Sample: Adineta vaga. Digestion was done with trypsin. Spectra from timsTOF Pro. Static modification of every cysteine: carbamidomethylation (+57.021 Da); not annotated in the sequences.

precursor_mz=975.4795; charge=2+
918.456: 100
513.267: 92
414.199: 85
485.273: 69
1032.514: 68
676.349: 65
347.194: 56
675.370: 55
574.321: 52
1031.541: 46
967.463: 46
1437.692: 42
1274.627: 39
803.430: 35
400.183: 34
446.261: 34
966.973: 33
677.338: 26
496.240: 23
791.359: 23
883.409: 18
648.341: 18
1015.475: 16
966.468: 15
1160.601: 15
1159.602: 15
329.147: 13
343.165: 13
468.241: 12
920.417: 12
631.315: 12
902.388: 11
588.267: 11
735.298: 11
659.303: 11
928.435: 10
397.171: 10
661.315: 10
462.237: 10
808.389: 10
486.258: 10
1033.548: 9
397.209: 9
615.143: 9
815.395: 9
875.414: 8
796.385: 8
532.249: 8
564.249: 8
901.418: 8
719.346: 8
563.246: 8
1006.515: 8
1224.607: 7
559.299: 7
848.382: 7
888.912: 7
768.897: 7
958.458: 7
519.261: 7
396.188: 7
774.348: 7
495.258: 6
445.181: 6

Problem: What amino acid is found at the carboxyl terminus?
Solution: K, that is, lysine.

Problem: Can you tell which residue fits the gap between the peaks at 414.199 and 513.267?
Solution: Subtraction gives 99.068, which matches the residue mass of valine (V) (99.068).

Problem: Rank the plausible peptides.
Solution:
1. ALNDVYDQIDQTQVEAK (confident)

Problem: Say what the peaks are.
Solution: 329.147 (int(NDV)) | 343.165 (int(LND)) | 347.194 (y3) | 396.188 (b4-H2O) | 397.171 (b4-NH3) | 414.199 (b4) | 446.261 (y4) | 485.273 (a5) | 495.258 (b5-H2O) | 496.240 (b5-NH3) | 513.267 (b5) | 574.321 (y5) | 659.303 (b6-NH3) | 675.370 (y6) | 719.346 (y12++) | 791.359 (b7) | 803.430 (y7) | 883.409 (y15++) | 901.418 (b8-H2O) | 902.388 (b8-NH3) | 918.456 (y8) | 966.468 (parent-H2O++) | 966.973 (parent-NH3++) | 1015.475 (b9-NH3) | 1031.541 (y9) | 1032.514 (b9) | 1159.602 (y10) | 1160.601 (y10 M+1) | 1274.627 (y11) | 1437.692 (y12)